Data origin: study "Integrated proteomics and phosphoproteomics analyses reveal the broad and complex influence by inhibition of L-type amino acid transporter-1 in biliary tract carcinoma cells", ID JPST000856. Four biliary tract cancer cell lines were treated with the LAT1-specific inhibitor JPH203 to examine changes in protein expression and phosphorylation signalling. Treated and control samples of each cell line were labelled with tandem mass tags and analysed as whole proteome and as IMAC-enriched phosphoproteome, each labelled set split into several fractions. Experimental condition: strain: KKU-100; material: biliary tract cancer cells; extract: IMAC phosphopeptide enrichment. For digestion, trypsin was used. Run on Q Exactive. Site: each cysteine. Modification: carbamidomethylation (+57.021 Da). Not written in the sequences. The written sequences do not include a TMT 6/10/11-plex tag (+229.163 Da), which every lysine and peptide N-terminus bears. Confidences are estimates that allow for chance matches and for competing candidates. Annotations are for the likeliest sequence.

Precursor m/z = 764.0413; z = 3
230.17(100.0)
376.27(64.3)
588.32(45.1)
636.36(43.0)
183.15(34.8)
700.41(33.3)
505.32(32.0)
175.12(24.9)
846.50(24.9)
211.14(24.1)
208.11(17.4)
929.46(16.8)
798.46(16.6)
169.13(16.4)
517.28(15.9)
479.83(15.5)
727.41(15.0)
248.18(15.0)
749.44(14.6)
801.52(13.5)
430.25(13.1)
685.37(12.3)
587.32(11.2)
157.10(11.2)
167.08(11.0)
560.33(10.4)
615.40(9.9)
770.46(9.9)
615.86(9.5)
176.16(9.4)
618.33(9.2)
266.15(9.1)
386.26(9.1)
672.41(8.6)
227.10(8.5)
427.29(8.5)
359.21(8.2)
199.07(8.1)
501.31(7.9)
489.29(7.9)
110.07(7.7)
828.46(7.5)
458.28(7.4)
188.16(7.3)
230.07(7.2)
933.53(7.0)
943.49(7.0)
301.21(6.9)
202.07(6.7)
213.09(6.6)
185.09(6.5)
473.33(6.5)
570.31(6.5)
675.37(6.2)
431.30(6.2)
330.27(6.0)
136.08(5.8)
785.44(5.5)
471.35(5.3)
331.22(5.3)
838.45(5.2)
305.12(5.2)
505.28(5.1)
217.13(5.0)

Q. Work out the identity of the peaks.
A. 175.12 y1, 230.17 intact tag, 301.21 b1, 430.25 b2, 489.29 a3, 501.31 y4, 517.28 b3, 560.33 a4, 570.31 b4-H2O, 588.32 b4, 685.37 b5, 727.41 y6, 770.46 a6, 798.46 b6, 828.46 y7, 943.49 y8

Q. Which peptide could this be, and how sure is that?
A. AESAPLPVS(+79.97)ADDTPEVLNR
Estimated confidence: very high
Next best: none

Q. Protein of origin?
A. Phosphatidate cytidylyltransferase 2 (CDS2, O95674), residues 39 to 57.

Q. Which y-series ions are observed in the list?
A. y1, y4, y6, y7 and y8.

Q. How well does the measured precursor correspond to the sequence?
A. Calculation gives m/z 764.0437, hence an error of -3.1 ppm.

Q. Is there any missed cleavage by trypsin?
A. No, none.